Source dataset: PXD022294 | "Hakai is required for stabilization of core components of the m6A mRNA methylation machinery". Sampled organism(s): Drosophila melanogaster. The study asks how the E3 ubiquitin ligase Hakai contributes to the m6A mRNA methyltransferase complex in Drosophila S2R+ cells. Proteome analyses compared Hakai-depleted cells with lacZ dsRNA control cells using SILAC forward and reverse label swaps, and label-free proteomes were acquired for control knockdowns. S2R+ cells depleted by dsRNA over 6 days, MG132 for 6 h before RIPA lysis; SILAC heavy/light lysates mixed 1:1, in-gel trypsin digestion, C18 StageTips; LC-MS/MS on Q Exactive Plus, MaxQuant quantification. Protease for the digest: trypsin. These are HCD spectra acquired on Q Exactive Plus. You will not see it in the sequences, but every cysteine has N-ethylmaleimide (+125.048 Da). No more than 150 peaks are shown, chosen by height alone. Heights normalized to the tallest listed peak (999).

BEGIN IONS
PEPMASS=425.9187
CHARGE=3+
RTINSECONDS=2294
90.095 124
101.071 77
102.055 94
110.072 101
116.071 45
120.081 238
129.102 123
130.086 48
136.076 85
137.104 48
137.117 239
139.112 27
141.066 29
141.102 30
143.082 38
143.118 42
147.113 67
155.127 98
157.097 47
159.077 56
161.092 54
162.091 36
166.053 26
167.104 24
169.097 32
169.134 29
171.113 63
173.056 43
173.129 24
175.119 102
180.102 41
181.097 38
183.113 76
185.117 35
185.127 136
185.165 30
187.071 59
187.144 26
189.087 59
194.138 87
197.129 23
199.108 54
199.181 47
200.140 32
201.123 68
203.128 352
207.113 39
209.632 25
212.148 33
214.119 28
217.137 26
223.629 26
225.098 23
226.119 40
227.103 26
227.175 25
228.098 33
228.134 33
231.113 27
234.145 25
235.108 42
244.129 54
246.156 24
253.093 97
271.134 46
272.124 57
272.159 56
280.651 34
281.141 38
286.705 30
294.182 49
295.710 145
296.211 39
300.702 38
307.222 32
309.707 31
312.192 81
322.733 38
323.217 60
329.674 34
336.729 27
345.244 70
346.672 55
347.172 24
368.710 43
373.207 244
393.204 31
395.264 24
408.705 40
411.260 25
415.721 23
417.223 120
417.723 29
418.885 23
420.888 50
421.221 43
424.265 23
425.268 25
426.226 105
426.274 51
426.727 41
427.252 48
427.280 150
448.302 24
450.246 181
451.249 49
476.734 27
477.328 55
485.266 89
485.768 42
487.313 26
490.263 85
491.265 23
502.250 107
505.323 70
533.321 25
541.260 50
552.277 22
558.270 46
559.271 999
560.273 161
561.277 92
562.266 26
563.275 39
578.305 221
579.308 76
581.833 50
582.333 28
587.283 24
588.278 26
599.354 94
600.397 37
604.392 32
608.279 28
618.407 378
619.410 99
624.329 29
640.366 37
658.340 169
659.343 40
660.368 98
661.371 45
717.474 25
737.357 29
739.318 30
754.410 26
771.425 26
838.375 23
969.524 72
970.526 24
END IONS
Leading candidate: IGK(+8.01)PTLVGETSR(+10.01)
Match confidence: 0.99
Calculated mass: 1274.7313 Da
Error: +2.3 ppm
Bonds covered: 10 of 11
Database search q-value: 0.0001
Protein: ATPase family AAA domain-containing protein 3A homolog (bor, Q9VEX6)
Location: 285-296
Protein's organism: Drosophila melanogaster
Measured neutral mass: 1274.734 Da
Ions assigned: 185.127 [y1], 272.159 [y2], 373.207 [y3], 502.250 [y4], 559.271 [y5], 658.340 [y6], 329.674 [y6^2+], 771.425 [y7], 969.524 [y9], 485.266 [y9^2+], 581.833 [y11^2+], 171.113 [b2], 307.222 [b3], 505.323 [b5], 618.407 [b6], 309.707 [b6^2+], 717.474 [b7], 541.260 [y5-H2O], 271.134 [y5-H2O^2+], 487.313 [b5-H2O], 600.397 [b6-H2O], 300.702 [b6-H2O^2+], 143.118 [a2], 477.328 [a5], 294.182 [PTL-H2O internal], 312.192 [PTL internal], 411.260 [PTLV internal], 448.302 [K(+8.01)PTL internal], 102.055 [imm(E)], 485.768 [y9^2+ isotope], 560.273 [y5 isotope], 561.277 [y5 2nd isotope], 582.333 [y11^2+ isotope], 619.410 [b6 isotope], 659.343 [y6 isotope], 970.526 [y9 isotope]